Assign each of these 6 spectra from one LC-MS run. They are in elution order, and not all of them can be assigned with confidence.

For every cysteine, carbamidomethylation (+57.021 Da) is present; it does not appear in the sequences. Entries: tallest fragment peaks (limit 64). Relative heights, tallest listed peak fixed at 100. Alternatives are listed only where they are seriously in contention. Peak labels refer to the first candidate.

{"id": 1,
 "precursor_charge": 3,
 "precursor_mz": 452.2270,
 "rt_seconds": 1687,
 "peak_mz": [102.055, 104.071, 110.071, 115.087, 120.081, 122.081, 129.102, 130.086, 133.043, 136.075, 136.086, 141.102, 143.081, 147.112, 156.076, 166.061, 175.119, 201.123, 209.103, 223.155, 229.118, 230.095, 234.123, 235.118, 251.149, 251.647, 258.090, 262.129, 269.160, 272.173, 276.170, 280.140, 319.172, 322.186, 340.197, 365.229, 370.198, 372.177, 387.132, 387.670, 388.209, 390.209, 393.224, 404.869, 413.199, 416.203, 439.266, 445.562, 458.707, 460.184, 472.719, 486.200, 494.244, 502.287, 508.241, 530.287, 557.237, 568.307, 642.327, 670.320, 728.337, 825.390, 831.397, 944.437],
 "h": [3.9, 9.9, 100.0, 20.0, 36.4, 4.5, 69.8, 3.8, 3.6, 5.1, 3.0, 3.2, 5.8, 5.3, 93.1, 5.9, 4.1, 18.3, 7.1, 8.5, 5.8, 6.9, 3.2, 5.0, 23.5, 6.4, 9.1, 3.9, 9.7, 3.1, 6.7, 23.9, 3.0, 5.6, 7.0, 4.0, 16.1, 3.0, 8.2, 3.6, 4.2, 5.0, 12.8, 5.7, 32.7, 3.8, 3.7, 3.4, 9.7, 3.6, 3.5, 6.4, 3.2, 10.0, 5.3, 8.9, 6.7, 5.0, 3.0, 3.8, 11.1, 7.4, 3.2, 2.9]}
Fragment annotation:
  156.076 y1 +H
  269.160 y2 +L
  340.197 y3 +A
  439.266 y4 +V
  568.307 y5 +E
  728.337 y6 +C
  825.390 y7 +P
  413.199 y7^2+
  404.869 y10^3+ +HLH
  143.081 b2 +AA
  280.140 b3 +H
  393.224 b4 +L
  530.287 b5 +H
  458.707 b8^2+ +PCE
  508.241 b9^2+ +V
  251.149 y2-18
  322.186 y3-18
  944.437 y8-18
  472.719 y8-18^2+
  262.129 b3-18
  115.087 a2
  365.229 a4
  502.287 a5
  201.123 internal EV-28
  209.103 internal AH
  229.118 internal EV
  230.095 internal PC-28
  235.118 internal HP
  258.090 internal PC
  387.132 internal PCE
  388.209 internal HLH
  460.184 internal CEVA
  486.200 internal PCEV
  557.237 internal PCEVA
  670.320 internal PCEVAL
  102.055 imm. E
  110.071 imm. H
  133.043 imm. C(cam)
Sequence: AAHLHPCEVALH
Chance of being right: 99%

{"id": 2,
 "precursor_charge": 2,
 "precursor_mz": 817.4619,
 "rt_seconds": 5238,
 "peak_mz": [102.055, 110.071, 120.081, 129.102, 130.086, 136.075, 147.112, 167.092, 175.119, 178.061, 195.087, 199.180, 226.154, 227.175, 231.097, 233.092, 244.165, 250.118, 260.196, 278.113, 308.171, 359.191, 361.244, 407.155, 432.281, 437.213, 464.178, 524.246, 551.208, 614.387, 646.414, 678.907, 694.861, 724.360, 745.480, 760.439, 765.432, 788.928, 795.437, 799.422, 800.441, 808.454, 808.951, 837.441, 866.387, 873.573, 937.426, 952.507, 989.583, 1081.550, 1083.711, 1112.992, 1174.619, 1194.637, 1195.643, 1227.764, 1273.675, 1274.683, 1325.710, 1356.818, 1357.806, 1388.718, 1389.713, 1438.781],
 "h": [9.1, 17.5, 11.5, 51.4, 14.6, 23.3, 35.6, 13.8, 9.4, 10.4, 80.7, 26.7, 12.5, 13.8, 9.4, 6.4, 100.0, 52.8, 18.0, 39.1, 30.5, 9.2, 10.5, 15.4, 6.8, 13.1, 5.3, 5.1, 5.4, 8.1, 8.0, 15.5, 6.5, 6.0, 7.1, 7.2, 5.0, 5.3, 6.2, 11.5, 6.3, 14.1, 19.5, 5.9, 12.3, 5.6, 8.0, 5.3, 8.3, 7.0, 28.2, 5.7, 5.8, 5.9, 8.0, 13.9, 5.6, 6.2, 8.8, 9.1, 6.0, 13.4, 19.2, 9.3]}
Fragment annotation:
  147.112 y1 +K
  260.196 y2 +L
  361.244 y3 +T
  432.281 y4 +A
  646.414 y6 +TL
  745.480 y7 +V
  873.573 y8 +K
  1083.711 y10 +PI
  1227.764 y12 +GS
  614.387 y12^2+
  1356.818 y13 +E
  678.907 y13^2+
  760.439 y14^2+ +Y
  278.113 b2 +NY
  407.155 b3 +E
  464.178 b4 +G
  551.208 b5 +S
  1273.675 b12
  129.102 y1-18
  130.086 y1-17
  250.118 a2
  808.454 p-18^2+
  808.951 p-17^2+
  102.055 imm. E
  136.075 imm. Y
  1274.683 b12 iso1
Sequence: NYEGSPIKVTLATLK
Chance of being right: 99%

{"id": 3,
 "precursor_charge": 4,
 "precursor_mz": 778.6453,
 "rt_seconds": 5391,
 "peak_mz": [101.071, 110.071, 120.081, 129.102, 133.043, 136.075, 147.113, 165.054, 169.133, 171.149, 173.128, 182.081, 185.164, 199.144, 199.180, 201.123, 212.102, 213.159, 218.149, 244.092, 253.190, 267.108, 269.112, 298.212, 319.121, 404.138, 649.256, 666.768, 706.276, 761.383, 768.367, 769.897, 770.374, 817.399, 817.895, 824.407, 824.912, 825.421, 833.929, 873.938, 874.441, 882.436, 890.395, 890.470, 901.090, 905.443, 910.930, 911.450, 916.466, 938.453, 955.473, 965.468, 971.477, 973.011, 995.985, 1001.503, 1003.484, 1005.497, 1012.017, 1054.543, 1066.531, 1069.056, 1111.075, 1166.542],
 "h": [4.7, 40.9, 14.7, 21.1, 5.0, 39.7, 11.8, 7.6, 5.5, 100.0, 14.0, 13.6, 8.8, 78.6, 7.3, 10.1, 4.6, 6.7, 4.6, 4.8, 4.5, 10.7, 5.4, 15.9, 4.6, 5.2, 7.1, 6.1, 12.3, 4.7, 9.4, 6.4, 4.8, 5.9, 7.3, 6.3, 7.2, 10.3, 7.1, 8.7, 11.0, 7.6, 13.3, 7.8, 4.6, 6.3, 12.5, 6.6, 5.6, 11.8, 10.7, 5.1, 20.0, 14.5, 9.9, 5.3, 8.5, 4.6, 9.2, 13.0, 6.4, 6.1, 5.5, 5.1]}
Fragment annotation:
  182.081 y1 +Y
  269.112 y2 +S
  649.256 y5 +HEN
  706.276 y6 +G
  890.395 y8 +LA
  1003.484 y9 +I
  1166.542 y10 +Y
  938.453 y25^3+
  971.477 y26^3+ +V
  199.144 b2 +VV
  298.212 b3 +V
  916.466 b17^2+
  973.011 b18^2+ +L
  1054.543 b19^2+ +Y
  1111.075 b20^2+ +I
  171.149 a2
  185.164 internal VL-28
  212.102 internal NP
  213.159 internal VL
  244.092 internal EN
  267.108 internal HE
  110.071 imm. H
  136.075 imm. Y
Sequence: VVVLESRPTENPTAHSNLYILAGHENSY picked at isotope +1
Chance of being right: 90%

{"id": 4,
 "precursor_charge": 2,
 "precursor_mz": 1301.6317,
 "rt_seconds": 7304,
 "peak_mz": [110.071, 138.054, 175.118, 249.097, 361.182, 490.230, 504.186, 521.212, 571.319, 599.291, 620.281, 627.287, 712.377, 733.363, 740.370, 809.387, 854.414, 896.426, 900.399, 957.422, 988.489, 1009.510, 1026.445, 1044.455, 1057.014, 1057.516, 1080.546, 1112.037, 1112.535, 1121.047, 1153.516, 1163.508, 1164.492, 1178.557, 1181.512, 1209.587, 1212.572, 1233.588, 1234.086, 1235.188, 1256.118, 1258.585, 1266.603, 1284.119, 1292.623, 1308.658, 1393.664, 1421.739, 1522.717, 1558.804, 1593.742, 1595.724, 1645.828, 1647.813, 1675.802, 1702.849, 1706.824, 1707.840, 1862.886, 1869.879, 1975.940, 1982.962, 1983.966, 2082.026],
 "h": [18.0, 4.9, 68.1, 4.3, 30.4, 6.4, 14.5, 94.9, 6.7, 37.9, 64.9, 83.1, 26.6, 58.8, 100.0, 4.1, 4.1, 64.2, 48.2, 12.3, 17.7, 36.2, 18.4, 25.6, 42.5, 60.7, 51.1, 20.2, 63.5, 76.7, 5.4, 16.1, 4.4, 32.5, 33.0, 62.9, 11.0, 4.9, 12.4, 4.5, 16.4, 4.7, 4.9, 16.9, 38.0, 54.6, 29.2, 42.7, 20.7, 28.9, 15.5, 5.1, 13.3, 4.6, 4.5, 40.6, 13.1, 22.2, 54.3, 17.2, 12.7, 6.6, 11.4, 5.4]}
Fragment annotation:
  175.118 y1 +R
  361.182 y3 +GE
  521.212 y4 +C
  620.281 y5 +V
  733.363 y6 +L
  896.426 y7 +Y
  1009.510 y8 +L
  1080.546 y9 +A
  1209.587 y10 +E
  1308.658 y11 +V
  1421.739 y12 +L
  1558.804 y13 +H
  1645.828 y14 +S
  1702.849 y15 +G
  1862.886 y16 +C
  988.489 y17^2+ +L
  1057.014 y18^2+ +H
  1121.047 y19^2+ +Q
  1178.557 y20^2+ +N[Deamidated]
  490.230 b4
  627.287 b5 +H
  740.370 b6 +L
  900.399 b7 +C
  957.422 b8 +G
  1044.455 b9 +S
  1181.512 b10 +H
  1393.664 b12 +LV
  1522.717 b13 +E
  1593.742 b14 +A
  1706.824 b15 +L
  1869.879 b16 +Y
  1982.962 b17 +L
  2082.026 b18 +V
  504.186 y4-17
  1112.037 y19-18^2+
  1026.445 b9-18
  1163.508 b10-18
  1164.492 b10-17
  1112.535 b19-18^2+
  599.291 a5
  712.377 a6
  1153.516 a10
  1292.623 p-18^2+
  110.071 imm. H
  1057.516 y18^2+ iso1
  1707.840 b15 iso1
  1983.966 b17 iso1
Sequence: FVN[Deamidated]QHLCGSHLVEALYLVCGER
Chance of being right: 80%
Alternative assignments: FVNQ[Deamidated]HLCGSHLVEALYLVCGER 20%
Localization is not certain.

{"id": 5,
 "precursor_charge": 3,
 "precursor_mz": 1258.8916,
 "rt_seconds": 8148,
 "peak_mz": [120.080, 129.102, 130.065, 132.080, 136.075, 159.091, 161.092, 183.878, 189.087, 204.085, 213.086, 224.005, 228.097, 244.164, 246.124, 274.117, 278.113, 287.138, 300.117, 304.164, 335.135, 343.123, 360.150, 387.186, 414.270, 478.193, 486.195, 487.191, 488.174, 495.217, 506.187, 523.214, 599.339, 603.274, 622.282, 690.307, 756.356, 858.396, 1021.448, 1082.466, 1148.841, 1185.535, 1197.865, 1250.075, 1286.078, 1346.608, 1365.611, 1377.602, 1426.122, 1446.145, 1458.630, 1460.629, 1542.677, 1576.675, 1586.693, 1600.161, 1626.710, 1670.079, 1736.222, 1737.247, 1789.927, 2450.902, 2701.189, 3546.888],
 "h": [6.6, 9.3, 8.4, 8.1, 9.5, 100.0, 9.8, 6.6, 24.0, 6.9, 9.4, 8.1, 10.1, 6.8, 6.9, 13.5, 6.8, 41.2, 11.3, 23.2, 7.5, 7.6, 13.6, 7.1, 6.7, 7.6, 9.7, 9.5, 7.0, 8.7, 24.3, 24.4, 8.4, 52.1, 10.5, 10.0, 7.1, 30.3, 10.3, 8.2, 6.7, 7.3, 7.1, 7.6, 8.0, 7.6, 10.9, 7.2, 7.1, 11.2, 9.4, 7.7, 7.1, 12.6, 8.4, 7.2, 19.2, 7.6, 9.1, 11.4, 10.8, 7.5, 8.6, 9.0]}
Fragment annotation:
  304.164 y2 +WV
  603.274 y5 +PDS
  690.307 y6 +S
  858.396 y8 +PA
  1021.448 y9 +Y
  1346.608 y12 +TSH
  1250.075 y21^2+
  1446.145 y25^2+
  1626.710 y28^2+ +VDF
  189.087 b2 +ST
  360.150 b4 +GN
  523.214 b5 +Y
  622.282 b6 +V
  1377.602 b24^2+
  1586.693 b28^2+
  1736.222 b31^2+ +PDS
  228.097 b3-18
  343.123 b4-17
  506.187 b5-17
  756.356 b14-18^2+
  161.092 a2
  495.217 a5
  213.086 internal PD
  246.124 internal SW-28
  274.117 internal SW
  278.113 internal NY
  300.117 internal SPD
  335.135 internal GNY
  486.195 internal PDSW
  120.080 imm. F
  136.075 imm. Y
  159.091 imm. W
Sequence: STGNYVDFYSAARPYSELN[Deamidated]YETSHYPASPDSWV
Chance of being right: 80%
Alternative assignments: STGNYVDFYSAARPYSELNYETSHYPASPDSWV picked at isotope +1 10%
The 1 Da shift has two readings: isotope or deamidation.

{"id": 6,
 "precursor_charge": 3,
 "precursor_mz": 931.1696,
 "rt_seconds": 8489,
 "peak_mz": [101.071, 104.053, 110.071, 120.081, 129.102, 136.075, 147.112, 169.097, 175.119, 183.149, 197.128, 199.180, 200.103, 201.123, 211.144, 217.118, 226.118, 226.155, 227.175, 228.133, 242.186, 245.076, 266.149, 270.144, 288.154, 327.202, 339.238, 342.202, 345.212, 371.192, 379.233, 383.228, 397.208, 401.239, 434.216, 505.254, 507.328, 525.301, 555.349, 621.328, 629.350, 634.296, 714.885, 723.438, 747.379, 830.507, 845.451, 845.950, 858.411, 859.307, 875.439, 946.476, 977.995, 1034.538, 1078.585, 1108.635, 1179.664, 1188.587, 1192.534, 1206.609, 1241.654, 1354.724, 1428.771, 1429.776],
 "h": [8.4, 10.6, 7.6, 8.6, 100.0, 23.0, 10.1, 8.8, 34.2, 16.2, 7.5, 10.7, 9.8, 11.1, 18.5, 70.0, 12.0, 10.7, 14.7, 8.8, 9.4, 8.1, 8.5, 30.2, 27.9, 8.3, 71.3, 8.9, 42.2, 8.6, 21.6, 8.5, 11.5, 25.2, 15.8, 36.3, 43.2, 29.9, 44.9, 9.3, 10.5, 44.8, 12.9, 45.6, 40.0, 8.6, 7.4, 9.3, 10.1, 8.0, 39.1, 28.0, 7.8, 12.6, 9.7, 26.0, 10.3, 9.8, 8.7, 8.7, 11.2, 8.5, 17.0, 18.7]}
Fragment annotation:
  217.118 y2 +PT
  345.212 y3 +K
  555.349 y5 +PL
  723.438 y7 +PA
  1108.635 y11
  1179.664 y12 +A
  226.155 b2 +KP
  525.301 b5 +ADI
  1078.585 b11
  1241.654 b12 +Y
  621.328 b12^2+
  1354.724 b13 +L
  977.995 b19^2+
  1034.538 b20^2+ +I
  327.202 y3-18
  266.149 internal PAP
  339.238 internal PLK
  371.192 internal LEQ
  379.233 internal IPAP
  397.208 internal PADI
  507.328 internal PAPLK
  101.071 imm. Q
  136.075 imm. Y
Sequence: KPADIPQGSLAYLEQASANIPAPLKPT picked at isotope +1
Chance of being right: 90%

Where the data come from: The sample originates from Homo sapiens. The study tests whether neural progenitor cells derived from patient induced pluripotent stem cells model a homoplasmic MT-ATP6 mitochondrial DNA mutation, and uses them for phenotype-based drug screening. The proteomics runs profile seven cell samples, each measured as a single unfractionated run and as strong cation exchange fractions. Conditions of this sample: method: strong cation exchange fractionation; extract: strong cation exchange peptide fraction; fraction: SCX fraction X. Fragmentation method: HCD.